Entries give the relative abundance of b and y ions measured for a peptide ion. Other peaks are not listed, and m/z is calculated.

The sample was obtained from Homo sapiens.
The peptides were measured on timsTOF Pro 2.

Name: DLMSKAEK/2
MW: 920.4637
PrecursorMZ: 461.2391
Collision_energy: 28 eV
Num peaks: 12
229.118 49 b2
276.155 33 y2
347.193 40 y3
360.159 53 b3
447.191 11 b4
475.287 89 y4
562.320 571 y5
575.286 32 b5
646.323 40 b6
693.360 999 y6
775.365 58 b7
806.444 32 y7

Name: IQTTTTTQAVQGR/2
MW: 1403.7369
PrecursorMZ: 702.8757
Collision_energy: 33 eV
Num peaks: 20
242.150 685 b2
343.198 731 b3
360.199 470 y3
444.245 444 b4
459.267 268 y4
530.305 685 y5
545.293 405 b5
646.341 548 b6
658.363 431 y6
747.388 65 b7
759.411 522 y7
860.458 457 y8
875.447 366 b8
946.484 398 b9
961.506 999 y9
1045.552 255 b10
1062.554 640 y10
1163.601 398 y11
1173.611 450 b11
1230.632 131 b12

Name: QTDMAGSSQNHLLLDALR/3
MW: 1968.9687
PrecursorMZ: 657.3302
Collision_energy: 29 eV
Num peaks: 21
345.140 584 b3
359.240 436 y3
474.267 239 y4
476.181 250 b4
547.218 287 b5
579.236 361 b11 2+
587.351 149 y5
640.359 266 y11 2+
683.875 58 y12 2+
691.272 244 b7
692.320 298 b13 2+
700.435 414 y6
712.386 999 y13 2+
747.905 595 y14 2+
813.425 351 y15 2+
813.519 361 y7
870.939 606 y16 2+
921.462 356 y17 2+
950.578 133 y8
1064.621 112 y9
1279.712 58 y11

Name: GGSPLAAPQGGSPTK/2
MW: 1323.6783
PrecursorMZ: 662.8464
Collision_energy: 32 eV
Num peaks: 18
345.213 444 y3
412.219 633 b5
432.245 244 y4
483.256 833 b6
489.267 466 y5
546.288 266 y6
554.293 999 b7
674.347 799 y7
771.400 932 y8
779.405 544 b9
836.426 910 b10
842.437 910 y9
893.448 333 b11
913.474 866 y10
980.480 233 b12
1026.558 278 y11
1077.532 266 b13
1123.611 366 y12